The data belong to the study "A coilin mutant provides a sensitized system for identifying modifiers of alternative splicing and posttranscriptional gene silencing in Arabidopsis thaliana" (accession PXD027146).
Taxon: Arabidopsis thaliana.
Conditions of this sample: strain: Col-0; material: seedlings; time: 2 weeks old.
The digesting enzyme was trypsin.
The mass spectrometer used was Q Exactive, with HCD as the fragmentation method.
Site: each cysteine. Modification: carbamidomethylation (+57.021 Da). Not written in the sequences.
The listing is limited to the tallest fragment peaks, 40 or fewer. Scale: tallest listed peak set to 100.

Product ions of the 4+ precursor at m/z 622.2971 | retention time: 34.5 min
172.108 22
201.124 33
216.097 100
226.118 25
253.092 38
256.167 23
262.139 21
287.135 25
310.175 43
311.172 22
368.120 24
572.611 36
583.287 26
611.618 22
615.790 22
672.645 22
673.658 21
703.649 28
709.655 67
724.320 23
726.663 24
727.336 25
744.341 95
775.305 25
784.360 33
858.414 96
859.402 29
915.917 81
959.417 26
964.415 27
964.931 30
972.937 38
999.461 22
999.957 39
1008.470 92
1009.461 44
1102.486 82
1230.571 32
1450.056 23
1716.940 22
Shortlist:
1. AALSQANN(deam)GWNKKGSSSGGSWSYK 0.85
Modifications: deamidation on N8
Molecular formula: C107H160N32O37
Bond coverage: 11 of 23
Source protein: Coilin (COIL, Q8RWK8)
Location: 565-588
Species: Arabidopsis thaliana
Observed mass: 2485.159 Da
Stretches of unproven order: A1-L3, S4-Q5, G9-K12, G14-S17, G19-S20, W21-S22, Y23-K24
Identified fragments:
201.124 → int LS
216.097 → int SQ
256.167 → b3
287.135 → int SQA
310.175 → y2
572.611 → y16³⁺
583.287 → y4
615.790 → y12²⁺
672.645 → y19³⁺
727.336 → y6
744.341 → y21³⁺
784.360 → y7
858.414 → y16²⁺
915.917 → y17²⁺
964.415 → y18-NH3²⁺
972.937 → y18²⁺
999.461 → y19-H2O²⁺
999.957 → y19-NH3²⁺
1008.470 → y19²⁺
1102.486 → y11
1230.571 → y12